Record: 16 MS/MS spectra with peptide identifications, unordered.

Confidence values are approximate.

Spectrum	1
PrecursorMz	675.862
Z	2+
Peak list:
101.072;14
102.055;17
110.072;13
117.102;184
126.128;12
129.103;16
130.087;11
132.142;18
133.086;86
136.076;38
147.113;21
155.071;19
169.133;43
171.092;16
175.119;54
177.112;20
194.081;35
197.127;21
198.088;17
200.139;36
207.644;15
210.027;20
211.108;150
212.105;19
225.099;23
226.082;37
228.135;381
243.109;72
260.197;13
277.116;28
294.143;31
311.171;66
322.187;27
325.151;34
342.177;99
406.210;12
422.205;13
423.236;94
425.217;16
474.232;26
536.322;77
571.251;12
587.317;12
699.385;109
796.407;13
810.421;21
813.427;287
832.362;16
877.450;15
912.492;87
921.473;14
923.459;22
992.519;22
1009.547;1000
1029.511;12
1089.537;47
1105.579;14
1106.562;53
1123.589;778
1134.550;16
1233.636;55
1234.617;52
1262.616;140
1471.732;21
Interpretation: VQNPVNYITFR [confident, 99%]
Annotated peaks: 1009.55 is y8; 1123.59 is y9; 228.14 is b2; 813.43 is y6; 211.11 is b2-NH3; 699.39 is y5; 342.18 is b3; 423.24 is y3; 912.49 is y7; 536.32 is y4; 243.11 is QN internal; 311.17 is NPV internal; 1233.64 is y10-H2O; 175.12 is y1; 1106.56 is y9-NH3; 1234.62 is y10-NH3; 169.13 is PV-CO internal; 136.08 is imm(Y); 200.14 is a2; 325.15 is b3-NH3; 322.19 is y2; 474.23 is PVNY internal; 992.52 is y8-NH3; 197.13 is PV internal; 212.11 is NP internal; 425.22 is NPVN internal; 101.07 is imm(Q); 1105.58 is y9-H2O; 422.21 is b4-NH3; 796.41 is y6-NH3; 406.21 is y3-NH3; 587.32 is PVNYI internal

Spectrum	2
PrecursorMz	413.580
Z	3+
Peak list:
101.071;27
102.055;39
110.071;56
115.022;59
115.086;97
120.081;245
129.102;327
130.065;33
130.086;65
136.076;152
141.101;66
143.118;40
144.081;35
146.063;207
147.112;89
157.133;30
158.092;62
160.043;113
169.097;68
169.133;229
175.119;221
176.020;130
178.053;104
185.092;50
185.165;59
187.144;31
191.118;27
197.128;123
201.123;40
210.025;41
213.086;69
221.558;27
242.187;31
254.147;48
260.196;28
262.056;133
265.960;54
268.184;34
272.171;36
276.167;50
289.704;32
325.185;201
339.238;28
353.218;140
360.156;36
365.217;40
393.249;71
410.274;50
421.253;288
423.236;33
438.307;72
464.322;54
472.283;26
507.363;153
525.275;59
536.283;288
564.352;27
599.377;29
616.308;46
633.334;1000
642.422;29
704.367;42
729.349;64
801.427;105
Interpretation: LKPVPAPDFVR [confident, 99%]
Annotated peaks: 633.33 is y5; 421.25 is y3; 536.28 is y4; 120.08 is imm(F); 175.12 is y1; 801.43 is y7; 438.31 is b4; 158.09 is y1-NH3; 616.31 is y5-NH3; 704.37 is y6; 365.22 is PVPA internal; 360.16 is PDF internal; 268.18 is b5^2; 242.19 is b2; 339.24 is b3

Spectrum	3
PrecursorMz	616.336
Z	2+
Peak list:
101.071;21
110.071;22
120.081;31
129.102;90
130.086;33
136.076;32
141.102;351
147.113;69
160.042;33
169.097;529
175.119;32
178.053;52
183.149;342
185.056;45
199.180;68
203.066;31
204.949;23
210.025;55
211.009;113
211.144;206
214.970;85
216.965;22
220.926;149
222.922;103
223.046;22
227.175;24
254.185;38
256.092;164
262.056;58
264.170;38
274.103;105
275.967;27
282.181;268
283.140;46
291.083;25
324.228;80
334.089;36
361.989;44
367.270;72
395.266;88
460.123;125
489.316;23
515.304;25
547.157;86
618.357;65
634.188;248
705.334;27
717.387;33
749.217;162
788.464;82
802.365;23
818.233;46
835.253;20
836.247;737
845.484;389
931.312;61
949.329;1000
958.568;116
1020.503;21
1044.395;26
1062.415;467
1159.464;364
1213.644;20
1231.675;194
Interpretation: DSALGGIESVRK [probable, 90%]
Annotated peaks: 845.48 is y8; 256.09 is b3-H2O; 958.57 is y9; 274.10 is b3; 129.10 is y1-H2O; 788.46 is y7; 147.11 is y1; 618.36 is y5; 185.06 is b2-H2O; 130.09 is y1-NH3; 203.07 is b2; 515.30 is y10^2; 489.32 is y4

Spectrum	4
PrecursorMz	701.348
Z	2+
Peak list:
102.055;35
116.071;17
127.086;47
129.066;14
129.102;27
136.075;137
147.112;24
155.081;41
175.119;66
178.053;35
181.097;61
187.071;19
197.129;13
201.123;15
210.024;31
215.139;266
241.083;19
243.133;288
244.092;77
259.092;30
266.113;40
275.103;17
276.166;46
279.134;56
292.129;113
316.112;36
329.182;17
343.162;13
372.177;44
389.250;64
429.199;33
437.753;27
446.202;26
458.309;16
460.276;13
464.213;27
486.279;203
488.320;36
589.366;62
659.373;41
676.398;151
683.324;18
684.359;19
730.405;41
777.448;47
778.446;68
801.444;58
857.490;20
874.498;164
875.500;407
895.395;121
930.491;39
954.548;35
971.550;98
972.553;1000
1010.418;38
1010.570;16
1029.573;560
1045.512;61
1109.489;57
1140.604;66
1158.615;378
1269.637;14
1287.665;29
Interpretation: AGDLDEAAAQEALK [probable, 90%]
Annotated peaks: 1158.62 is y11; 244.09 is b3; 1140.60 is y11-H2O; 1045.51 is y10; 801.44 is y8; 659.37 is y6; 730.41 is y7; 930.49 is y9; 102.06 is imm(E); 129.10 is y1-H2O; 147.11 is y1; 129.07 is b2; 460.28 is y4

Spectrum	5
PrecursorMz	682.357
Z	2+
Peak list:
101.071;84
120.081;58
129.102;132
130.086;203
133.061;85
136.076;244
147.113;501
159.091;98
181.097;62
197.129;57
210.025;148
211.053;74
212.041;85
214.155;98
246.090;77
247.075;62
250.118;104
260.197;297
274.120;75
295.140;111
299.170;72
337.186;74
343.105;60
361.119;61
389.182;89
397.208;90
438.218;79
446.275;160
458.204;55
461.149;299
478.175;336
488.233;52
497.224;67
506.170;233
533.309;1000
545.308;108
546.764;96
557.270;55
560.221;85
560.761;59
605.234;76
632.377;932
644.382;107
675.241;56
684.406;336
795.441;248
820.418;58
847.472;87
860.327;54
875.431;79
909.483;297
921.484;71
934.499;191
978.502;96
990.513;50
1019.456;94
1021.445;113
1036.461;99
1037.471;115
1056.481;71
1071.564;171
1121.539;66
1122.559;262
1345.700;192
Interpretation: QLGMSYPADLLR [probable, 90%]
Annotated peaks: 684.41 is y6; 1122.56 is y10; 136.08 is imm(Y); 934.50 is y8; 214.16 is a2; 847.47 is y7; 101.07 is a1; 299.17 is b3

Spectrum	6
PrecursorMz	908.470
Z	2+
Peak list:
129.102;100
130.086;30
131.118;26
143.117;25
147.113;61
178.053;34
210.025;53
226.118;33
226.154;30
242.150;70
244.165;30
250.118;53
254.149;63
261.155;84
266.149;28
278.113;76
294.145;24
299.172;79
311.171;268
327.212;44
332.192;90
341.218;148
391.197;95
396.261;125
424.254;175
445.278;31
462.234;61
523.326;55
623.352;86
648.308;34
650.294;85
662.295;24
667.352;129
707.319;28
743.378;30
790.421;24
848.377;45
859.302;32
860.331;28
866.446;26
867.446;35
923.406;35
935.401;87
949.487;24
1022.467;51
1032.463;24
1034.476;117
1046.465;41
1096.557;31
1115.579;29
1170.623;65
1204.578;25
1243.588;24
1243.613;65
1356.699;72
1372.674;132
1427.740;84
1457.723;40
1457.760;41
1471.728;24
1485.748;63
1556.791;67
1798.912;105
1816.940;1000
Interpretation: ARVPGADAQTFEQIANK [probable, 90%]
Annotated peaks: 667.35 is b7; 129.10 is y1-H2O; 332.19 is y3; 261.16 is y2; 1243.61 is b12; 147.11 is y1; 327.21 is b3; 445.28 is y4; 1096.56 is b11-H2O; 130.09 is y1-NH3; 866.45 is b9; 1471.73 is y14-H2O; 949.49 is b10-H2O

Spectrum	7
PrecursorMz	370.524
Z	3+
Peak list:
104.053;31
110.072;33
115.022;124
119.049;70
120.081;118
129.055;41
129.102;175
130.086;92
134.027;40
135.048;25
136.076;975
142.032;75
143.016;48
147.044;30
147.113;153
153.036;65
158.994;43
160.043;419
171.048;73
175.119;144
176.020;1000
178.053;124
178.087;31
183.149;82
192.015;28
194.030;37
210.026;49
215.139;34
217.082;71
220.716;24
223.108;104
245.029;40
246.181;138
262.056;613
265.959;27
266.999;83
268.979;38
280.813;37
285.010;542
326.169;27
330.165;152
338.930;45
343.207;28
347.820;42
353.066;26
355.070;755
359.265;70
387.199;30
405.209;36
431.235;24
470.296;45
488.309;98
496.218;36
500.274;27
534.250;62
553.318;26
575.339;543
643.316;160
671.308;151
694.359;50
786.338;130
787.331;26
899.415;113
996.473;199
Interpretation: IPLDHETER [probable, 90%]
Annotated peaks: 996.47 is y8; 671.31 is y5; 175.12 is y1; 786.34 is y6; 899.42 is y7; 183.15 is a2; 534.25 is y4; 405.21 is y3; 110.07 is imm(H); 387.20 is y3-H2O

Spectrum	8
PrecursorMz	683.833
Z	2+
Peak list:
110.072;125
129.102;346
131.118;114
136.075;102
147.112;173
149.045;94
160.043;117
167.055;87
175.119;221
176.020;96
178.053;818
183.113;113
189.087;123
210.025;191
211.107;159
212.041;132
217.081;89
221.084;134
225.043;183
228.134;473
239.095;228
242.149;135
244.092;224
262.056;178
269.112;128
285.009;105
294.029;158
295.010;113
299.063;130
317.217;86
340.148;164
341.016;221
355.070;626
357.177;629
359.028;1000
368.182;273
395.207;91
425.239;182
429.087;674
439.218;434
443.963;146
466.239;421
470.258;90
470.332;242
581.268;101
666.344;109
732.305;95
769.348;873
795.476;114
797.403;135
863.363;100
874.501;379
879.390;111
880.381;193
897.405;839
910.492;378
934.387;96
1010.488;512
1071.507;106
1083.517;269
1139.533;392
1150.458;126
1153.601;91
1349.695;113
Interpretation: LNELQSTDAGYR [confident, 99%]
Annotated peaks: 769.35 is y7; 897.41 is y8; 357.18 is b3; 1010.49 is y9; 228.13 is b2; 466.24 is y4; 1139.53 is y10; 244.09 is DAG internal; 175.12 is y1; 880.38 is y8-NH3; 340.15 is b3-NH3; 211.11 is b2-NH3; 879.39 is y8-H2O; 136.08 is imm(Y); 581.27 is y5; 395.21 is y3; 470.26 is b4

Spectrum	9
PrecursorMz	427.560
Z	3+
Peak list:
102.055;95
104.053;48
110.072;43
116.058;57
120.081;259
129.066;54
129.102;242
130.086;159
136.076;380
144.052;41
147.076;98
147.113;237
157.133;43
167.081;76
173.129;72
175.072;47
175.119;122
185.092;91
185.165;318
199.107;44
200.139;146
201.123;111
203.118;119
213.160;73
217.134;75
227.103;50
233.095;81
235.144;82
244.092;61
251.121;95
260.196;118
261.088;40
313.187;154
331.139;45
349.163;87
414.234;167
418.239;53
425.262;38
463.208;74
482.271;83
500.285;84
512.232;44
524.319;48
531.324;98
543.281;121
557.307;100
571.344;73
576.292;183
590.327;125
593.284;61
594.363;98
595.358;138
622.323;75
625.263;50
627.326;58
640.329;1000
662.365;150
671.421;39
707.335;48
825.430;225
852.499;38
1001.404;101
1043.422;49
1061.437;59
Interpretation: VENIYMIDRK [confident, 99%]
Annotated peaks: 136.08 is imm(Y); 129.10 is y1-H2O; 147.11 is y1; 825.43 is y6; 130.09 is y1-NH3; 662.37 is y5; 201.12 is a2; 531.32 is y4; 102.06 is imm(E); 418.24 is y3; 104.05 is imm(M)

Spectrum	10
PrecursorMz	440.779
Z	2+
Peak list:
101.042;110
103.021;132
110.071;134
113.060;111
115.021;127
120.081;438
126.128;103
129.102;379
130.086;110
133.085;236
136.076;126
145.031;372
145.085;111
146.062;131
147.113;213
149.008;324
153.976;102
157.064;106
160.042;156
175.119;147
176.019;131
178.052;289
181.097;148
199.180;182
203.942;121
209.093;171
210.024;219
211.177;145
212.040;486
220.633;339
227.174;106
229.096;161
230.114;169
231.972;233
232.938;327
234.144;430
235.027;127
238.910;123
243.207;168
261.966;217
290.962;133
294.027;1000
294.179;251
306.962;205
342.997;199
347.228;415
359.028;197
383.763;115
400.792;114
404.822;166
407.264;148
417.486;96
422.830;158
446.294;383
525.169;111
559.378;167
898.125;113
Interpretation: [Gln->pyro-Glu]-QPLLVLSK [confident, 99%]
Annotated peaks: 234.14 is y2; 347.23 is y3; 446.29 is y4; 129.10 is y1-H2O; 294.18 is a3; 147.11 is y1; 209.09 is b2; 559.38 is y5; 181.10 is a2; 130.09 is y1-NH3

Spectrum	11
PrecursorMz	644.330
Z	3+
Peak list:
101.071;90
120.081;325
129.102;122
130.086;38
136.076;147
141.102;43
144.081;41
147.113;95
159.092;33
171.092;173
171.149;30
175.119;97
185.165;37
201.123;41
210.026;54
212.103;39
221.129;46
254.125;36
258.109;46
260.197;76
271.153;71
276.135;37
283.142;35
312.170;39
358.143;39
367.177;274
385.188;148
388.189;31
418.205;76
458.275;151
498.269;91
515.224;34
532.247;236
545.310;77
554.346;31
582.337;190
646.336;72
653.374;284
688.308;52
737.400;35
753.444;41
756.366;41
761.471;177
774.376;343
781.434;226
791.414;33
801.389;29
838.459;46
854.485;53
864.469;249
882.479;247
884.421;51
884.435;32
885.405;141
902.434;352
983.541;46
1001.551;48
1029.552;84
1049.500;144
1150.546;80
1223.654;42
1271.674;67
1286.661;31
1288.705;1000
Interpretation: NRPTLAQTFQEINGGER [confident, 99%]
Annotated peaks: 902.43 is y8; 774.38 is y7; 120.08 is imm(F); 653.37 is b6; 864.47 is b8-H2O; 882.48 is b8; 532.25 is y5; 781.43 is b7; 582.34 is b5; 1049.50 is y9; 885.41 is y8-NH3; 175.12 is y1; 101.07 is imm(Q); 1029.55 is b9; 1150.55 is y10; 418.21 is y4; 271.15 is b2; 854.49 is a8; 884.42 is y8-H2O; 1001.55 is a9; 258.11 is QE internal; 756.37 is y7-H2O; 276.14 is FQ internal; 254.13 is b2-NH3; 515.22 is y5-NH3; 1286.66 is b11

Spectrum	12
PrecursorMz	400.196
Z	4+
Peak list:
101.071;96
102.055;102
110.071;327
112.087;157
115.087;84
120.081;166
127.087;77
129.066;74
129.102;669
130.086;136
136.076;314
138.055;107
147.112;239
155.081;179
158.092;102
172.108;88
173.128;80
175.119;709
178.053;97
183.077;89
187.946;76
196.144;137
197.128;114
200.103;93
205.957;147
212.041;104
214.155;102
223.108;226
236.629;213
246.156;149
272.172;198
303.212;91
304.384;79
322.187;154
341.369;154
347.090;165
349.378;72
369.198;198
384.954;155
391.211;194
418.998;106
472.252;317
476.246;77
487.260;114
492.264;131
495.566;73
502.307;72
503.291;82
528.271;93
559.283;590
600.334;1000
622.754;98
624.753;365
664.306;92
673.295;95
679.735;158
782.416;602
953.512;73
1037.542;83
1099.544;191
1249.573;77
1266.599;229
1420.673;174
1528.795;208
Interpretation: IAM[Oxidation]NDKEYDQAKR [probable, 90%]
Annotated peaks: 175.12 is y1; 136.08 is imm(Y); 1266.60 is y10; 1420.67 is y12-CH4SO; 112.09 is imm(R-NH3); 102.06 is imm(E); 158.09 is y1-NH3; 101.07 is imm(Q); 303.21 is y2; 1037.54 is y8; 1249.57 is y10-NH3; 495.57 is y12^3; 502.31 is y4

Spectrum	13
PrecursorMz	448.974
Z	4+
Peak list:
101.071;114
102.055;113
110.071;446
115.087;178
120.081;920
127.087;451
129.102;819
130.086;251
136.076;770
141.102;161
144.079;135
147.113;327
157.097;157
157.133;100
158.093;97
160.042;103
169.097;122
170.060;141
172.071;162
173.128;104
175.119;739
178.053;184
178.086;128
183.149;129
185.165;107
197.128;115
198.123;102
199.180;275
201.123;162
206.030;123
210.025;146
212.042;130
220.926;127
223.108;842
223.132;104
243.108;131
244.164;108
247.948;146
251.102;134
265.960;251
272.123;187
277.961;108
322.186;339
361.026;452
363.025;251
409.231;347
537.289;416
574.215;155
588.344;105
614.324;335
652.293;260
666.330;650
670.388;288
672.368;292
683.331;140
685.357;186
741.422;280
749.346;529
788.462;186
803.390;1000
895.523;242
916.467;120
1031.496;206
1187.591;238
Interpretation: SYNGAIGVDIHEQPHR [confident, 99%]
Annotated peaks: 803.39 is y6; 223.11 is a2; 136.08 is imm(Y); 175.12 is y1; 666.33 is y5; 110.07 is imm(H); 537.29 is y4; 409.23 is y3; 1187.59 is y10; 1031.50 is y8; 272.12 is GVD internal; 251.10 is b2; 243.11 is NGA internal; 916.47 is y7; 101.07 is imm(Q); 102.06 is imm(E); 158.09 is y1-NH3

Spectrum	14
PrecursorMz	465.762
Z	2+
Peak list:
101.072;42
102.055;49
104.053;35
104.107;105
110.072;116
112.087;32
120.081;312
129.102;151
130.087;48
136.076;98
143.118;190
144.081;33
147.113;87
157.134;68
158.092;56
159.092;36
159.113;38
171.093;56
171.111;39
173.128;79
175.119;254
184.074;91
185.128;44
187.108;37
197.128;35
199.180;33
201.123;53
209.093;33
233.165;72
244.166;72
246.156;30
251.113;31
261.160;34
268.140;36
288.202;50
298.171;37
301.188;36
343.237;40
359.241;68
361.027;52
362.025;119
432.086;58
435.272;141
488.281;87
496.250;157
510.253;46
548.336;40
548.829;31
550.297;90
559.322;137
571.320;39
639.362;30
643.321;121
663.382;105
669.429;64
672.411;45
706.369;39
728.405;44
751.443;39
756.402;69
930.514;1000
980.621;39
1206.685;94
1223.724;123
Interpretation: [Gln->pyro-Glu]-QRLDFLR [confident, 99%]
Annotated peaks: 930.51 is p; 120.08 is imm(F); 175.12 is y1; 496.25 is b4; 435.27 is y3; 643.32 is b5; 663.38 is y5; 550.30 is y4; 756.40 is b6; 158.09 is y1-NH3; 288.20 is y2; 728.41 is a6; 101.07 is imm(Q); 268.14 is b2; 112.09 is imm(R-NH3); 251.11 is b2-NH3

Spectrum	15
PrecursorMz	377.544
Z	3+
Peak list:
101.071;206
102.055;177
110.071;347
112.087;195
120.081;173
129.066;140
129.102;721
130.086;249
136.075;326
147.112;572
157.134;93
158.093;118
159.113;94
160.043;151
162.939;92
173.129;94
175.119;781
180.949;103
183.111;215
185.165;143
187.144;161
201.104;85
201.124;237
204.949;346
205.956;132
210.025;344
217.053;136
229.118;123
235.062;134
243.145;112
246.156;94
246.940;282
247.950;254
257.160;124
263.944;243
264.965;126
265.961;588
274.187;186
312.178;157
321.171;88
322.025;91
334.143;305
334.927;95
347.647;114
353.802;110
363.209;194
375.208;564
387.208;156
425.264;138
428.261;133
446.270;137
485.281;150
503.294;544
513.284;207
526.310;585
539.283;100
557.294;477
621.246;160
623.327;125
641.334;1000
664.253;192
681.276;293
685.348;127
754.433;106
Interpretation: KALEDAGATVR [confident, 99%]
Annotated peaks: 175.12 is y1; 503.29 is y5; 557.29 is b5; 183.11 is b2-NH3; 112.09 is imm(R-NH3); 274.19 is y2; 102.06 is imm(E); 485.28 is y5-H2O; 446.27 is y4; 428.26 is y4-H2O; 685.35 is b7; 257.16 is y2-NH3; 158.09 is y1-NH3; 243.15 is y5-H2O^2; 539.28 is b5-H2O

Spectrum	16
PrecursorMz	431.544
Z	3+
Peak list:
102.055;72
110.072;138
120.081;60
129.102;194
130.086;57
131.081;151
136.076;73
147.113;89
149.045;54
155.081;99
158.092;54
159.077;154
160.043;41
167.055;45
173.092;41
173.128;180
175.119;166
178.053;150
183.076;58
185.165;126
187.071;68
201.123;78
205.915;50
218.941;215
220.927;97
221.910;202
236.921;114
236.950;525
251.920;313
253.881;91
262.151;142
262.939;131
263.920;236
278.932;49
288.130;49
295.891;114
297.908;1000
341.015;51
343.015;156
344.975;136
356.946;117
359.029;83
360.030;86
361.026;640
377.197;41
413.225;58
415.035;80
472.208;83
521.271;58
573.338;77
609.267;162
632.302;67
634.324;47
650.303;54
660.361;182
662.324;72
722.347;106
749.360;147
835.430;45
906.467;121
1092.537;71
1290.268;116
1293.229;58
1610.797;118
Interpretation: EAGEALLHHC[Carbamidomethyl]R [probable, 90%]
Annotated peaks: 175.12 is y1; 609.27 is y4; 110.07 is imm(H); 906.47 is y7; 722.35 is y5; 472.21 is y3; 102.06 is a1; 1092.54 is y9; 183.08 is b2-H2O; 158.09 is y1-NH3; 835.43 is y6; 173.09 is a2

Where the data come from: The proteins had been digested by trypsin. The software merged each recognised isotope cluster into one peak at charge 1.